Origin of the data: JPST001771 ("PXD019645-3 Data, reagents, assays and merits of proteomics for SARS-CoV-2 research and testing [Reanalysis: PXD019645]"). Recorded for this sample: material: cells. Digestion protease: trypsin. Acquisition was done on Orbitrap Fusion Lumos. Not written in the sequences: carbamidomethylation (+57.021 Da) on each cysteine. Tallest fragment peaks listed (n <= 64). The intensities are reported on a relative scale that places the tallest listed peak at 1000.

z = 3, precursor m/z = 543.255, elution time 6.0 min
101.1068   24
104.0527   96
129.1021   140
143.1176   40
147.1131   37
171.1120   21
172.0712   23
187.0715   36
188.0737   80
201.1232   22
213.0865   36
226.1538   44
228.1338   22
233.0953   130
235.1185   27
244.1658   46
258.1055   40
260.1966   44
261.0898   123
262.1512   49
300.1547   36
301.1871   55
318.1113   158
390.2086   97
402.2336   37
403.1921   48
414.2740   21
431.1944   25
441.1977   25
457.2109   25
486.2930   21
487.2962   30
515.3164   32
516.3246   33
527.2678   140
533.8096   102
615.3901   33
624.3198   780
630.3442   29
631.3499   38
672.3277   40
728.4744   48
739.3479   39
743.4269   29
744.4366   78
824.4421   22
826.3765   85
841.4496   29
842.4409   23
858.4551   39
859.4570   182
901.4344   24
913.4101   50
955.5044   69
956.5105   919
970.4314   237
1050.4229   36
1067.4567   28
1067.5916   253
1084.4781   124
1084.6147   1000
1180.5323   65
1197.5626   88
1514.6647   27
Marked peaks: y2 (262.15); y3 (390.21); y4 (527.27); y5 (624.32); y6 (739.35); y7 (826.38); y8 (913.41); y8(2+) (457.21); y9 (970.43); y10 (1084.48); y11 (1197.56); b2 (261.09); b3 (318.11); b4 (431.19); y10-NH3 (1067.46); y11-NH3 (1180.53); a2 (233.10); internal EGL (300.15); Imm-M (104.05)
Possible sequences:
1. MEGLLNGSSDPHQSR, 99%
PTMs: none
Molecular formula: C65H106N22O25S
Theoretical neutral mass: 1626.7420 Da
Intensity explained: 37%
Bond coverage: 12 of 14
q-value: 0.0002
Further peaks fit a co-eluting peptide: KPDIDITGPK (2+, m/z 542.31): y1 (147.11); b2 (226.15); y2 (244.17); y3 (301.19); y4 (402.23); y5 (515.32); y6 (630.34); y7 (743.43); y8 (858.46); y9 (955.50)